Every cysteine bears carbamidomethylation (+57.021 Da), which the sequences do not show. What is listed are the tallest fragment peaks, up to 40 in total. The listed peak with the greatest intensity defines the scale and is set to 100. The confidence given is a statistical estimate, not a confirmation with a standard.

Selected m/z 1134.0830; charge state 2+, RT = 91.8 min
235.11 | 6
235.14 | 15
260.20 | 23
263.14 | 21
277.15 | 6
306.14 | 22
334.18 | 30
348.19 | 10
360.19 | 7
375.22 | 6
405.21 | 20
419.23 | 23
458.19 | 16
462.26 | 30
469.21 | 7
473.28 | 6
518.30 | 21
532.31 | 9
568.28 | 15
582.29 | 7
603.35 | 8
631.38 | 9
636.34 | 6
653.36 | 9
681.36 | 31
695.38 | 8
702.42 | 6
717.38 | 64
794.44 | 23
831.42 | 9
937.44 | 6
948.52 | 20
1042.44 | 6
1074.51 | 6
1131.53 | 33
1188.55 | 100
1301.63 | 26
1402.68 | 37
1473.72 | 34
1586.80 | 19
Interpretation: YVAAYLLATLGGNENPSASDIK (confidence 99%)
Modifications: none | Elemental formula: C101H159N25O34 | Theoretical neutral mass: 2266.1481 Da | Share of listed intensity explained: 86% | Bonds covered: 16 of 21 | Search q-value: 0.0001 | Neutral mass: 2266.151 Da
Peak annotations: [(235.11, "int. AY"), (235.14, "a2"), (260.20, "y2"), (263.14, "b2"), (277.15, "int. YL"), (306.14, "int. AAY"), (334.18, "b3"), (348.19, "int. AYL"), (375.22, "y3"), (405.21, "b4"), (419.23, "int. AAYL"), (458.19, "int. PSASD"), (462.26, "y4"), (568.28, "b5"), (653.36, "a6"), (681.36, "b6"), (717.38, "y7"), (794.44, "b7"), (831.42, "y8"), (948.52, "b9-18"), (1074.51, "y10"), (1131.53, "y11"), (1188.55, "y12"), (1301.63, "y13"), (1402.68, "y14"), (1473.72, "y15"), (1586.80, "y16")]

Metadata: Protease used: trypsin. Source instrument: Q Exactive.